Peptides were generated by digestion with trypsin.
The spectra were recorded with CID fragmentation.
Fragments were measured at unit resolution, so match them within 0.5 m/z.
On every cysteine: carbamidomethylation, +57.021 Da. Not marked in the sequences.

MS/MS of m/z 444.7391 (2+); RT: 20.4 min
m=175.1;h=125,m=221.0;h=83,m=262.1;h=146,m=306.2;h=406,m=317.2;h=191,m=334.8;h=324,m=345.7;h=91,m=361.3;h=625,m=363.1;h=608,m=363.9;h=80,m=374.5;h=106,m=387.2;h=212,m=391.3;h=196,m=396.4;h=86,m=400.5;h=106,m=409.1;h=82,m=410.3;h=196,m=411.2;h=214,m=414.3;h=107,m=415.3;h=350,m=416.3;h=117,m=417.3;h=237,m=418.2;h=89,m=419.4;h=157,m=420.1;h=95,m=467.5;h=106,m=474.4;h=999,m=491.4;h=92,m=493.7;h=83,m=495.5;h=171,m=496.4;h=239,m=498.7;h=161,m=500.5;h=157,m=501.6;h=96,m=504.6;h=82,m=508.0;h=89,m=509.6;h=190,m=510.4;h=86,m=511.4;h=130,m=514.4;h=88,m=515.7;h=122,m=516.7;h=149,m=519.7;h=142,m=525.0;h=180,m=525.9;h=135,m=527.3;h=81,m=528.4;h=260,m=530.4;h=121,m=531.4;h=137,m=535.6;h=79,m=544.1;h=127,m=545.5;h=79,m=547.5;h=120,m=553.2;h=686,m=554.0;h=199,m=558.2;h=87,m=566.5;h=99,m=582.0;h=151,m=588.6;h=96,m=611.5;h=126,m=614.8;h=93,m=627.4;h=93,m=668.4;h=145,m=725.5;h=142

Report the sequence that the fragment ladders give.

Precursor (2+) at m/z 444.7391: neutral mass 887.464 Da.

y series | from C-terminus | start H2O + H+ (19.018):
y1 175.1: +156.1 = R
y 361.3: +186.2 = a gap that may be W, or A + D, or E + G, or S + V (this step gives no order)
y 474.4: +113.1 = L/I
y 611.5: +137.1 = H
y 668.4: +56.9 = G
y 725.5: +57.1 = G
Step from the last y ion to MH+: 163.0 = Y

Reading the b ions from the N-terminus, with a proton (1.007) as the start:
b 415.3: +414.3 = a gap, not read here
b 528.4: +113.1 = L/I
b 627.4: +99.0 = V
From: last b ion; to: whole peptide (MH+ - H2O); difference: 243.1 = a gap that may be D + K/Q, or E + N, or G + W, or R + S (this step gives no order)

Joining the ladders at b 627.4 and y 175.1: 87.0 = S

Calculated mass 887.461 Da; matched peptide YGGHLVSR. The ladders do not distinguish L from I.

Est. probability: 99%
Fragment annotation:
175.1	y1
306.2	y5++
334.8	y6++
361.3	y3
363.1	y7++
415.3	b4
416.3	b4 M+1
474.4	y4
510.4	b5-H2O
528.4	b5
611.5	y5
627.4	b6
668.4	y6
725.5	y7